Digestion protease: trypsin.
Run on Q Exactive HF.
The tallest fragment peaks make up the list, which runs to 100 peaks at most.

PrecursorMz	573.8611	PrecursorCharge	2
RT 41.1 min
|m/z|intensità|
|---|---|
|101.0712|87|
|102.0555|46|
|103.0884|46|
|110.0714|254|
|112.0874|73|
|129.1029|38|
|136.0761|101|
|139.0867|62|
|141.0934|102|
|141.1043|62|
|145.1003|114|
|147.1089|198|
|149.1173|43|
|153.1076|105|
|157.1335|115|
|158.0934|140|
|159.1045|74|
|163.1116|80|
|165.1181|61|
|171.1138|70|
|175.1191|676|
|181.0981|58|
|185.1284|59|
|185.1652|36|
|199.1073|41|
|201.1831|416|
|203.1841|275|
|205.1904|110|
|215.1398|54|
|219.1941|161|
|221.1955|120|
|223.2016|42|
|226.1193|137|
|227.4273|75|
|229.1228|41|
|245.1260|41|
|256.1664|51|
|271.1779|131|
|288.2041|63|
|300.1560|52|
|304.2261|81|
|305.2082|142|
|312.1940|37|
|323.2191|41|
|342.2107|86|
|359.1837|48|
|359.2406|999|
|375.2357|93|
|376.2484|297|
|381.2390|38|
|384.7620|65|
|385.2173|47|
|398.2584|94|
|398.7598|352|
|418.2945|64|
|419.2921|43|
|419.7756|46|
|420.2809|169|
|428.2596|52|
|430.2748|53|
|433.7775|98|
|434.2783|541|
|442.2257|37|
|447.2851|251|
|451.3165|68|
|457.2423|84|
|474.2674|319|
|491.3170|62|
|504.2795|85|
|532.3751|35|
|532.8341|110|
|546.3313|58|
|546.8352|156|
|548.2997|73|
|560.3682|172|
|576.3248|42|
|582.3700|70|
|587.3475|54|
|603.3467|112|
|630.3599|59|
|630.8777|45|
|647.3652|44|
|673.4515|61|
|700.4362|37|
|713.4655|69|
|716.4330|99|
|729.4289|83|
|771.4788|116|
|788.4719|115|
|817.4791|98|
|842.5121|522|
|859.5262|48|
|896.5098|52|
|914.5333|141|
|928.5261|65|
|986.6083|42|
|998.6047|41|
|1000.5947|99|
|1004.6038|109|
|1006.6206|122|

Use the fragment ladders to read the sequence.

The precursor appears at m/z 573.8611 with charge 2+; its neutral mass is 1145.708 Da.

y ions: C-terminus first, starting mass water plus a proton (19.018):
y1 175.1191: +156.1013 = R
y2 288.2041: +113.0850 = L/I
y3 359.2406: +71.0365 = A
y4 474.2674: +115.0268 = perhaps D
y5 587.3475: +113.0801 = L/I
y6 700.4362: +113.0887 = L/I
y7 771.4788: +71.0426 = A
Beyond the last y ion, up to the whole peptide (MH+): 375.24 = A with the terminal +304.21

b fragments, read from the N-terminus, starting with one proton (1.007):
b1 376.2484: +375.2411 = A with the terminal +304.21
b2 447.2851: +71.0367 = A
b3 560.3682: +113.0831 = L/I
b4 673.4515: +113.0833 = L/I
b5 788.4719: +115.0204 = perhaps D
b6 859.5262: +71.0543 = A
Gap from the last b ion to MH+ - H2O: 269.18 = perhaps L/I + R (order unknown)

Combined: (itraq8)-AALL<115.0204>ALR. These steps give only the mass of each gap. L is written for L/I.

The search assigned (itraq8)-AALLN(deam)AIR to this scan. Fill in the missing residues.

115.0204: N(deam), 115.027 by calculation
The peptide's calculated mass is 1145.708 Da.

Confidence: very strong, 99%
Assigned peaks: 112.0874: immonium R-NH3, 158.0934: y1-NH3+, 175.1191: y1+, 229.1228: y4-NH3++, 271.1779: y2-NH3+, 288.2041: y2+, 300.1560: internal LN(deam)A, 342.2107: y3-NH3+, 359.2406: y3+, 376.2484: b1+, 419.2921: a2+, 447.2851: b2+, 457.2423: y4-NH3+, 474.2674: y4+, 532.3751: a3+, 560.3682: b3+, 587.3475: y5+, 673.4515: b4+, 700.4362: y6+, 771.4788: y7+, 788.4719: b5+, 859.5262: b6+